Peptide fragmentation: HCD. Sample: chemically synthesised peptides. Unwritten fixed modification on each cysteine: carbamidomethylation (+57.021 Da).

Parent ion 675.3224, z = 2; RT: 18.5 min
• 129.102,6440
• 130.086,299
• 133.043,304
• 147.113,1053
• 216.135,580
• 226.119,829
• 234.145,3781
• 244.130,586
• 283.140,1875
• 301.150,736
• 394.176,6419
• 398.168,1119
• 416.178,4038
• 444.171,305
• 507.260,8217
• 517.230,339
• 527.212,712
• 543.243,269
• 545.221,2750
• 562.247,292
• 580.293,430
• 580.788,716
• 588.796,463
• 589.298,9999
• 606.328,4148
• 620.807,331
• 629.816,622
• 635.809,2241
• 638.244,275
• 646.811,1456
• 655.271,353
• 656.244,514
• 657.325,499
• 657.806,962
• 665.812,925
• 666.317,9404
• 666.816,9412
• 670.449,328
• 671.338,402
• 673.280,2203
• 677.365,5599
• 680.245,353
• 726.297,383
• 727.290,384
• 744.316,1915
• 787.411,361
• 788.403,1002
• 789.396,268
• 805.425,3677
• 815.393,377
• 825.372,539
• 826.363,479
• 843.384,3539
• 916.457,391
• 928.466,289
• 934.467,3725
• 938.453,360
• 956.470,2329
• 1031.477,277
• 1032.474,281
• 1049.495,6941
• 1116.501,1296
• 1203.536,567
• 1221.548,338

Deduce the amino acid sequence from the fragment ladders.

Precursor m/z 675.3224, charge 2+, neutral mass 1348.630 Da.

y ions, from the C-terminus, starting at water plus a proton (19.018):
y1 147.113: +128.095 = K
y2 234.145: +87.032 = S
y3 394.176: +160.031 = C(+57.02)
y4 507.260: +113.084 = L/I
y5 606.328: +99.068 = V
y6 677.365: +71.037 = A
y7 805.425: +128.060 = Q
y8 934.467: +129.042 = E
y9 1049.495: +115.028 = D
What remains between the final y ion and the whole peptide (MH+)? 300.14 = a gap of unknown composition

Reading from the N-terminal end, the b series starts at a proton (1.007):
b 301.150: +300.143 = a gap of unknown composition
b 416.178: +115.028 = D
b 545.221: +129.043 = E
b 673.280: +128.059 = Q
b 744.316: +71.036 = A
b 843.384: +99.068 = V
b 956.470: +113.086 = L/I
b 1116.501: +160.031 = C(+57.02)
b 1203.536: +87.035 = S
(MH+ - H2O) less the final b ion: 128.09 = K

Reading, N- to C-terminus: <gap 300.143>DEQAVLCSK (unresolved stretches are given as masses). Read L as L or I.

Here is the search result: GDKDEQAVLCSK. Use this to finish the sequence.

GDK weighs 300.143, for the gap of 300.143.
Total: 1348.629 Da calculated, 1348.630 Da from the precursor.

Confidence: firm
Peak labels: {"129.102": "y1-H2O", "130.086": "y1-NH3", "133.043": "immonium C(cam)", "147.113": "y1", "216.135": "y2-H2O", "234.145": "y2", "244.130": "int DK", "283.140": "b3-H2O", "301.150": "b3", "394.176": "y3", "398.168": "b4-H2O", "416.178": "b4", "444.171": "int DEQA", "507.260": "y4", "527.212": "b5-H2O", "545.221": "b5", "580.293": "y10-H2O^2+", "580.788": "y10-NH3^2+", "589.298": "y10^2+", "606.328": "y5", "646.811": "y11^2+", "655.271": "b6-H2O", "666.317": "precursor-H2O^2+", "666.816": "precursor-NH3^2+", "673.280": "b6", "677.365": "y6", "727.290": "b7-NH3", "744.316": "b7", "787.411": "y7-H2O", "788.403": "y7-NH3", "805.425": "y7", "815.393": "a8", "825.372": "b8-H2O", "826.363": "b8-NH3", "843.384": "b8", "916.457": "y8-H2O", "934.467": "y8", "938.453": "b9-H2O", "956.470": "b9", "1031.477": "y9-H2O", "1032.474": "y9-NH3", "1049.495": "y9", "1116.501": "b10", "1203.536": "b11"}